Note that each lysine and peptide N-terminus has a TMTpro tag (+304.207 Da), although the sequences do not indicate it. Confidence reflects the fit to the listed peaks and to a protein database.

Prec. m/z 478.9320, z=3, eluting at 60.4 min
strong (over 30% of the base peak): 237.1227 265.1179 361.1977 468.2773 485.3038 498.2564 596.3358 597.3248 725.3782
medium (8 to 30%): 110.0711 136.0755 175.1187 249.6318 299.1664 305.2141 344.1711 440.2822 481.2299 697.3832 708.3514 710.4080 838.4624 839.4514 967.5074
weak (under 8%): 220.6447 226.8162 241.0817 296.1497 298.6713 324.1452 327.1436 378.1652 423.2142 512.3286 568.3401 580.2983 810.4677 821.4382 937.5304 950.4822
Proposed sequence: YQEIVHWR, 99%
Formula: C61[13C]7H100N16[15N]2O16; Theoretical neutral mass: 1433.7740 Da; Error: +0.1 ppm; Matched intensity: 77%; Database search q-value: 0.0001; Protein's organism: Bdellovibrio bacteriovorus; Neutral mass: 1433.774 Da; Residues whose order the peaks leave open: none
Matched peaks: {"y4": 597.3248, "b3": 725.3782, "b1": 468.2773, "y3": 498.2564, "b2": 596.3358, "y2": 361.1977, "y5": 710.4080, "y3++": 249.6318, "y6": 839.4514, "y1": 175.1187, "immonium Y": 136.0755, "a1": 440.2822, "y3-NH3": 481.2299, "a3": 697.3832, "immonium H": 110.0711, "b4": 838.4624, "tag ion": 305.2141, "y2-NH3": 344.1711, "b3-NH3": 708.3514, "y7": 967.5074, "y4++": 299.1664, "b4-NH3": 821.4382, "internal HW": 324.1452, "y7-NH3": 950.4822, "y4-NH3": 580.2983, "a2": 568.3401, "internal HW-CO": 296.1497, "internal VHW": 423.2142, "a4": 810.4677, "b5": 937.5304}

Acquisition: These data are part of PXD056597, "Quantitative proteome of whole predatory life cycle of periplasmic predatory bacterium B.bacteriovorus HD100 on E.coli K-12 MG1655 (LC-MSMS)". Species sampled: Bdellovibrio bacteriovorus HD100. For digestion, trypsin was used. Acquisition instrument: Orbitrap Fusion Lumos.